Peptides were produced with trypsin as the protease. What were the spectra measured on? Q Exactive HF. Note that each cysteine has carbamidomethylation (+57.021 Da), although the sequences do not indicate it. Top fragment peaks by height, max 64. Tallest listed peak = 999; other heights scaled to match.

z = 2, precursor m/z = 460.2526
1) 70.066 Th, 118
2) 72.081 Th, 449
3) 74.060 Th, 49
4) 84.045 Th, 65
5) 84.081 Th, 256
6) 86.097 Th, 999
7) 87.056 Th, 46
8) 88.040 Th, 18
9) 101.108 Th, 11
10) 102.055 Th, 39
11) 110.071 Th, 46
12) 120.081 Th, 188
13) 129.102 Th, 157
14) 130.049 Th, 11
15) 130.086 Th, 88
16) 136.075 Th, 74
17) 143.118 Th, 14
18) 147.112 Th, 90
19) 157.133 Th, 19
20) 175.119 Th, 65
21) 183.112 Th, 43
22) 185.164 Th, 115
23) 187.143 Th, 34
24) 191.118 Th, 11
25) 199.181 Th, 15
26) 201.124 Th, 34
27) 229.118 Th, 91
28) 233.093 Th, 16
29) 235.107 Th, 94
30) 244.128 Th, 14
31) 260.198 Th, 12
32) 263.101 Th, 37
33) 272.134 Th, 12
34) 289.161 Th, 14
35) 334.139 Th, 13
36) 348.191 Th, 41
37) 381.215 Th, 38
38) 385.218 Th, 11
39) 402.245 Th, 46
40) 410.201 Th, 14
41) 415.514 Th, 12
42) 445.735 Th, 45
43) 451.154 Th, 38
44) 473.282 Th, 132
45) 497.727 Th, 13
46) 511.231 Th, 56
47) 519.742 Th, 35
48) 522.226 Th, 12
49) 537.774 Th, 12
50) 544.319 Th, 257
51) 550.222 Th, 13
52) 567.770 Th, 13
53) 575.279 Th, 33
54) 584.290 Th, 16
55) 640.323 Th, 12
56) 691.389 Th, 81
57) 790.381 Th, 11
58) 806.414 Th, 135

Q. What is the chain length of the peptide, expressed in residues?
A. 8 residues long.

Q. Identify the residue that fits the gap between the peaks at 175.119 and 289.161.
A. That is a gap of 114.042, so it matches asparagine (N) (residue mass 114.043).

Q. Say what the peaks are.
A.
y1 +R 175.119
y2 +N 289.161
y3 +L 402.245
y4 +A 473.282
y5 +A 544.319
y6 +F 691.389
y7 +D 806.414
b2 +LD 229.118
y2-17 272.134
y3-17 385.218
a2 201.124
a3 348.191
DF-28 internal 235.107
DF internal 263.101
DFA internal 334.139
imm L/I 86.097
imm N 87.056
imm D 88.040
imm F 120.081

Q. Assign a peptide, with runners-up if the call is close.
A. LDFAALNR (prob. 99%)

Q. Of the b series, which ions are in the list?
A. b2.